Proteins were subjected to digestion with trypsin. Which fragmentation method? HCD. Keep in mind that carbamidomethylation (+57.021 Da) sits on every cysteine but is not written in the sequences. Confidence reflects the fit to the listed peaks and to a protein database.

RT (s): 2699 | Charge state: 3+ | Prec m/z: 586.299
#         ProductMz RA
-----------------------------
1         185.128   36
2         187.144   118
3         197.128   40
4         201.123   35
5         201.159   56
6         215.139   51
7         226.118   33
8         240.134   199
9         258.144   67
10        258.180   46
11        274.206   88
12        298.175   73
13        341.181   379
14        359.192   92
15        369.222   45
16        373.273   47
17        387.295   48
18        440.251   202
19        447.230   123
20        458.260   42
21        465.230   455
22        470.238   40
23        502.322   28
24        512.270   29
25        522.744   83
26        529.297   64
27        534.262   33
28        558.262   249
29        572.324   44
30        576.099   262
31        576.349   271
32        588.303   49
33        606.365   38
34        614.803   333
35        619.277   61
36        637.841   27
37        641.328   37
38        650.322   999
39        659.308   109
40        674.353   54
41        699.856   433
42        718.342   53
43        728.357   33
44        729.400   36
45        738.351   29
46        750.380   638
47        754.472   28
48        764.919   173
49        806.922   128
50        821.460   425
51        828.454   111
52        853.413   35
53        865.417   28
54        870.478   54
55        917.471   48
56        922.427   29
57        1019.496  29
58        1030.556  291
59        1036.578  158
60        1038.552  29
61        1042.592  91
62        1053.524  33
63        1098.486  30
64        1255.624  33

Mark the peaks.
| m/z | ion |
|---|---|
| 447.230 | y4 |
| 659.308 | y6 |
| 465.230 | y9++ |
| 522.744 | y10++ |
| 558.262 | y11++ |
| 614.803 | y12++ |
| 650.322 | y13++ |
| 699.856 | y14++ |
| 750.380 | y15++ |
| 806.922 | y16++ |
| 258.144 | b2 |
| 359.192 | b3 |
| 458.260 | b4 |
| 529.297 | b5 |
| 1098.486 | y11-NH3 |
| 240.134 | b2-H2O |
| 341.181 | b3-H2O |
| 440.251 | b4-H2O |
| 185.128 | AL internal |
| 187.144 | IT-CO internal |
| 197.128 | IT-H2O internal |
| 201.123 | TV internal |
| 215.139 | IT internal |

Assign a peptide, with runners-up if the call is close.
{"(carb)-TITVALADGGRPDNTGR": "secure, 99%"}

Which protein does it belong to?
Alanine--tRNA ligase, cytoplasmic (AARS1, P49588), residues 304 to 320.

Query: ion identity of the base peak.
The signal at m/z 650.322 is annotated y13++: the last 13 residues (ALADGGRPDNTGR), charge 2+.